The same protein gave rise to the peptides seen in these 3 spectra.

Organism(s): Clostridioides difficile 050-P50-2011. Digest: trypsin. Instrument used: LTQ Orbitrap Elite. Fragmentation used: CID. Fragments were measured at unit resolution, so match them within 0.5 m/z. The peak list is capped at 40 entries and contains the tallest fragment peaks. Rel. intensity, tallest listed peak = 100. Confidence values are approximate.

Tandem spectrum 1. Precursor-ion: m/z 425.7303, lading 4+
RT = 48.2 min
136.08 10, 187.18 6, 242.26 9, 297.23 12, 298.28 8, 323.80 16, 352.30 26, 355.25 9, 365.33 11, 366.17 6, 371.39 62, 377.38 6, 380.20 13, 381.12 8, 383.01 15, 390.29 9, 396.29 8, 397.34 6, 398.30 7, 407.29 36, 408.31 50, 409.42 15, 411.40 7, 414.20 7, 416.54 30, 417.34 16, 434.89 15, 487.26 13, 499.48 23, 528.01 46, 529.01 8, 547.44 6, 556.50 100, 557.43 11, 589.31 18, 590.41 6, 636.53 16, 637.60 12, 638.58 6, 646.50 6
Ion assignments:
- 377.38: y6²⁺
- 434.89: y7²⁺ +D
- 499.48: y8²⁺ +E
- 528.01: y9²⁺ +G
- 556.50: y10²⁺ +G
- 371.39: y10³⁺
- 487.26: y13³⁺ +IAY
- 242.26: b2 +LQ
- 355.25: b3 +I
- 589.31: b5 +AY
- 646.50: b6 +G
- 416.54: b8²⁺ +GE
- 547.44: y10-H2O²⁺
- 398.30: a4
- 352.30: b7²⁺ or y9³⁺
- 136.08: imm Y
- 590.41: b5 13C
Call: LQIAYGGEDLEHVKK
Reliability: 99%

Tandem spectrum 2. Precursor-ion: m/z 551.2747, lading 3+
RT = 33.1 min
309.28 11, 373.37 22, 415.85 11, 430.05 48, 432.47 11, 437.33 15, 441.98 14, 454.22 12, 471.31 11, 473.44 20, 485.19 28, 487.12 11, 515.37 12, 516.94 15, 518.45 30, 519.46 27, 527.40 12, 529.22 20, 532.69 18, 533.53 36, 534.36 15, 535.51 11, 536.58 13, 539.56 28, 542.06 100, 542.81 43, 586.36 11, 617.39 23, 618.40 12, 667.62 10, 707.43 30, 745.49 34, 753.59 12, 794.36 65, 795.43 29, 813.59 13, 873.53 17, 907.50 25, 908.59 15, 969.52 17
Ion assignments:
- 707.43: y6
- 794.36: y7 +S
- 907.50: y8 +I
- 454.22: y8²⁺
- 617.39: b5
- 309.28: b5²⁺
- 745.49: b6 +Q
- 373.37: b6²⁺
- 430.05: b7²⁺ +I
- 473.44: b8²⁺ +S
- 527.40: y5-NH3
- 518.45: y9²⁺ or b4
- 753.59: b13²⁺ or y13-H2O²⁺
- 618.40: b5 13C
- 795.43: y7 13C
- 908.59: y8 13C
Call: KNQM(ox)VQISYNPDAK
Reliability: 99%

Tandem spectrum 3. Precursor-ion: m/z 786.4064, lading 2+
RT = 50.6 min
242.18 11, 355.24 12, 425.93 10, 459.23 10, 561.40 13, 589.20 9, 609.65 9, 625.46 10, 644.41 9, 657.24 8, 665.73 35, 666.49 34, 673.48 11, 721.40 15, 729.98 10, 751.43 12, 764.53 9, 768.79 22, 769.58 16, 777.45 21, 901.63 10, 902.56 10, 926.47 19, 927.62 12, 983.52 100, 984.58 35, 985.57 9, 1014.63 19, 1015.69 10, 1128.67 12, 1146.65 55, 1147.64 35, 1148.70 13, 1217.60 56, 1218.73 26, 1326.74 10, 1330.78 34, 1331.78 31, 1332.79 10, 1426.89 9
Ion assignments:
- 625.46: y5
- 926.47: y8 +GED
- 983.52: y9 +G
- 1146.65: y10 +Y
- 1217.60: y11 +A
- 609.65: y11²⁺
- 1330.78: y12 +I
- 665.73: y12²⁺
- 729.98: y13²⁺ +Q
- 242.18: b2 +LQ
- 355.24: b3 +I
- 1326.74: b12
- 561.40: a5
- 777.45: p-H2O²⁺
- 927.62: y8 13C
- 984.58: y9 13C
- 1147.64: y10 13C
- 1218.73: y11 13C
- 1331.78: y12 13C
Call: LQIAYGGEDLEHVK
Reliability: 99%

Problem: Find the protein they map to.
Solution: Uncharacterized protein (BN1095_340104, A0A031WFX4).

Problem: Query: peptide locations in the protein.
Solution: LQIAYGGEDLEHVK (116-129), LQIAYGGEDLEHVKK (116-130), KNQMVQISYNPDAK (130-143).

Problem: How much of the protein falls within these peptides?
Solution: 28 of 151 residues; coverage 19%.